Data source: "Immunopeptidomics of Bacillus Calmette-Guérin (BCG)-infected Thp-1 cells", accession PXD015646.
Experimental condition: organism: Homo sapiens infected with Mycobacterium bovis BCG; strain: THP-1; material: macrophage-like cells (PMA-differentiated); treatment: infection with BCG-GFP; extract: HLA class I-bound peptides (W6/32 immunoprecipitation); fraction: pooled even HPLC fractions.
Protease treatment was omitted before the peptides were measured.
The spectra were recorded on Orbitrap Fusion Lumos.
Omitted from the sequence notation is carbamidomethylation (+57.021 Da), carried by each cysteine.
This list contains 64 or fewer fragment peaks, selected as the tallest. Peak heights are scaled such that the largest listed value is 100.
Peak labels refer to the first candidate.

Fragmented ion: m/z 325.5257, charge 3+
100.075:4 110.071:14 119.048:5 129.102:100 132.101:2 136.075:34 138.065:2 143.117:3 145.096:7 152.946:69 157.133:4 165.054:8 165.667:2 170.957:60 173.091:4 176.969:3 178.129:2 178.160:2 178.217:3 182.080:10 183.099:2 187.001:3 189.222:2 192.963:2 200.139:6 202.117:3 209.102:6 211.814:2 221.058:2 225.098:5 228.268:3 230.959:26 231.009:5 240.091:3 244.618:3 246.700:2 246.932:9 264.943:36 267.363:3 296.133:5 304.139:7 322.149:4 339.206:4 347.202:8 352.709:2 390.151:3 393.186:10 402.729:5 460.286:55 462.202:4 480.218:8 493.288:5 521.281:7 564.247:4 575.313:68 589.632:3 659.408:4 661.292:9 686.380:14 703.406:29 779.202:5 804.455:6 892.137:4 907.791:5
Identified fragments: 132.101 y1; 460.286 y4; 575.313 y5; 703.406 y6; 804.455 y7; 402.729 y7^2; 686.380 y6-17; 143.117 a2
Best candidate: VATKDTRAL - confident
Calculated mass: 973.5556 Da; Precursor error: -0.4 ppm; Matched intensity: 25%; Cleavages seen: 5 of 8; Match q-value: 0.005; Neutral mass: 973.555 Da; Order not shown by the fragments: V1-A2, T6-A8